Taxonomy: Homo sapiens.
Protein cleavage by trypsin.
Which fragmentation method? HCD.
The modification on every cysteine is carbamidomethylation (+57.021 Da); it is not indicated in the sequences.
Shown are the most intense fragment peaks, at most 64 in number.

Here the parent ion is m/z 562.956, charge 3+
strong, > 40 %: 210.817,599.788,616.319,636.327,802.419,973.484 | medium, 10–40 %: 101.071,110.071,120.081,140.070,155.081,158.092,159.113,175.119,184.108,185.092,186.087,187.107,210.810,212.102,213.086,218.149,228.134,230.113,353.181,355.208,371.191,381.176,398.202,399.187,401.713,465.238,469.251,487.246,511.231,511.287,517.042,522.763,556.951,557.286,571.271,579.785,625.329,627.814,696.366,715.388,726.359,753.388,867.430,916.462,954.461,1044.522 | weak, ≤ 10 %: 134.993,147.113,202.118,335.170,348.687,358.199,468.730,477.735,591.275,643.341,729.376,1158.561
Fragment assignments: 101.071 (a1); 110.071 (H immonium); 120.081 (F immonium); 147.113 (y1); 158.092 (internal NA-CO); 159.113 (internal SV-CO); 186.087 (internal NA); 187.107 (internal SV); 202.118 (a2); 212.102 (b2-H2O); 213.086 (b2-NH3); 218.149 (y2); 228.134 (internal LN); 230.113 (b2); 355.208 (y3); 358.199 (y6^2); 398.202 (b4-H2O); 399.187 (b4-NH3); 401.713 (y7^2); 469.251 (y4); 487.246 (y9^2); 511.287 (b5-H2O); 522.763 (y10^2); 556.951 (precursor-H2O^3); 557.286 (precursor-H2O^3 M+1); 571.271 (y11-NH3^2); 579.785 (y11^2); 616.319 (y5); 625.329 (b6-H2O); 627.814 (y12-NH3^2); 636.327 (y12^2); 643.341 (b6); 696.366 (b7-H2O); 715.388 (y6); 726.359 (b14-H2O^2); 729.376 (y14^2); 753.388 (b8-H2O); 802.419 (y7); 867.430 (b9-H2O); 916.462 (y8); 954.461 (b10-H2O); 973.484 (y9); 1044.522 (y10); 1158.561 (y11)
First choice: QTSVLNAGNSVFNHAK (99%)
PTMs: none; Elemental formula: C72H115N23O24; Monoisotopic mass: 1685.8485 Da; Explained intensity: 70%; Bonds covered: 13 of 15; Protein: Highly divergent homeobox (HDX, Q7Z353); Residues: 179-194; Organism: Homo sapiens; Precursor neutral mass: 1685.846 Da